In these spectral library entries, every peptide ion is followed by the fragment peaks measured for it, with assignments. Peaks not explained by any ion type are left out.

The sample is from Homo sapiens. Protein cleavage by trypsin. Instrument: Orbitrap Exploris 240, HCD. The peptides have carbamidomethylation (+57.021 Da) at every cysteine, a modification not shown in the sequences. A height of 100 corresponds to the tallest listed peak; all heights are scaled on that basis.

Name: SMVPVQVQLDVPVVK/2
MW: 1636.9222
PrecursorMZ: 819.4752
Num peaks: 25
191.085 76 a2
219.080 97 b2
246.182 18 y2
296.196 11 int(VPV)
318.148 10 b3
325.187 81 int(PVQ)
411.224 11 int(DVPV)
415.199 6 b4
424.253 26 int(VPVQ)
442.302 100 y4
456.249 9 int(VQLD)
541.371 32 y5
552.315 15 int(PVQVQ)
553.832 12 y10-H2O++
652.383 9 y12-NH3++
656.401 25 y6
660.897 34 y12++
665.394 11 int(PVQVQL)
710.437 7 y13++
769.482 23 y7
897.542 44 y8
996.609 43 y9
1107.641 14 y10-NH3
1124.677 43 y10
1320.789 59 y12
Estimated probability: 90%